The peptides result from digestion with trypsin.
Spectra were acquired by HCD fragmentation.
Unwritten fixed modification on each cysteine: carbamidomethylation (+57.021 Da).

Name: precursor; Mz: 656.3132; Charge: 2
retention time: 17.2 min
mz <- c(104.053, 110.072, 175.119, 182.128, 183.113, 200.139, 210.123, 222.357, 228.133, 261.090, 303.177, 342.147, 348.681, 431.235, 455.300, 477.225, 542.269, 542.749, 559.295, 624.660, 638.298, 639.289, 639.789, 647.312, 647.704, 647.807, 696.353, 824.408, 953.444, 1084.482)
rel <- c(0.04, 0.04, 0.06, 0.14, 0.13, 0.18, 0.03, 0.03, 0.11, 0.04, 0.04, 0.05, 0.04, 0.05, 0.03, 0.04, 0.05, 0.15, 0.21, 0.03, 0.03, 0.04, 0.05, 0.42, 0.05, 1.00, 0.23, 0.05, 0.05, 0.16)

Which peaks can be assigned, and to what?
- M immonium, 104.053
- H immonium, 110.072
- y1, 175.119
- a2, 200.139
- b2-H2O, 210.123
- b2, 228.133
- internal-ME, 261.090
- y2, 303.177
- b3-NH3, 342.147
- y5²⁺, 348.681
- y3, 431.235
- y7²⁺, 477.225
- y4-NH3, 542.269
- y8²⁺, 542.749
- y4, 559.295
- p-H2O²⁺, 647.312
- p-NH3²⁺, 647.807
- y5, 696.353
- y6, 824.408
- y7, 953.444
- y8, 1084.482

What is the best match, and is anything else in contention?
QVMEQHQQQR (confidence 99%)

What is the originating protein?
Ena/VASP-like protein (EVL, Q9UI08), residues 140 to 149.